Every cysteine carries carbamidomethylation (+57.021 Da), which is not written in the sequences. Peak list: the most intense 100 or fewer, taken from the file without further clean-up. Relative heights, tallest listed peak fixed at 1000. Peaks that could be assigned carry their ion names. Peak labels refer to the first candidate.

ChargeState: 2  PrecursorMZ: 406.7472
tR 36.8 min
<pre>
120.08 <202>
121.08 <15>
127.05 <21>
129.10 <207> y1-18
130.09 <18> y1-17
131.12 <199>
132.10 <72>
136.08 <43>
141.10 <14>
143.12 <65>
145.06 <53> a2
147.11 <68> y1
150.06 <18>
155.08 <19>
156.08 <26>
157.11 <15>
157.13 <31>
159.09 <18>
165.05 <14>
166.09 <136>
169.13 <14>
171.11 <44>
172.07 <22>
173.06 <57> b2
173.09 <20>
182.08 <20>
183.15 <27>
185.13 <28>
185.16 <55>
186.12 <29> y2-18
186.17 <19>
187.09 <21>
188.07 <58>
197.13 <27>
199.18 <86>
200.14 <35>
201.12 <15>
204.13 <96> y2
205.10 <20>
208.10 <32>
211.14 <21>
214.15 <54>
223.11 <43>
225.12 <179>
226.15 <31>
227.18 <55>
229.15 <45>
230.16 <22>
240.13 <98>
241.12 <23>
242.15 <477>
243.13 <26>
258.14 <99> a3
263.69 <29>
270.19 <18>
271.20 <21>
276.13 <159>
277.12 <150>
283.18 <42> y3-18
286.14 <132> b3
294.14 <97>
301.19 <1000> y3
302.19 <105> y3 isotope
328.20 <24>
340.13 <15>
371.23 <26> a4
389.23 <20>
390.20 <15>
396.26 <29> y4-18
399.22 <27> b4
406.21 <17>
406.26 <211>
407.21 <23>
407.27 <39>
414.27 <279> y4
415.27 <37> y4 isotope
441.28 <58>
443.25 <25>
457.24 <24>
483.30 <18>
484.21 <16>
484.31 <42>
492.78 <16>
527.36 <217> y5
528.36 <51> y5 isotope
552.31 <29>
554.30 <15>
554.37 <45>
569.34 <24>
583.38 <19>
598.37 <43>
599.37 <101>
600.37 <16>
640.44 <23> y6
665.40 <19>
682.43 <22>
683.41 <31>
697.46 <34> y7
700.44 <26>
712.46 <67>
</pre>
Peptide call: DGIILPGK
Assignment confidence: 99%
Lower-ranked matches: none
PTMs: none; Elemental formula: C37H65N9O11; Precursor error: -0.6 ppm; Explained intensity: 40%; Protein: Large ribosomal subunit protein uL5 (RPL11, P62913); Location: 171-178; Order not shown by the fragments: none

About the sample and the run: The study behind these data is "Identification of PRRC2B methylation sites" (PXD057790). Taxon: Homo sapiens. Recorded for this sample: strain: HEK 293T; extract: chymotrypsin digest. The peptides result from digestion with chymotrypsin. Fragmentation was carried out by HCD, with Q Exactive as the instrument.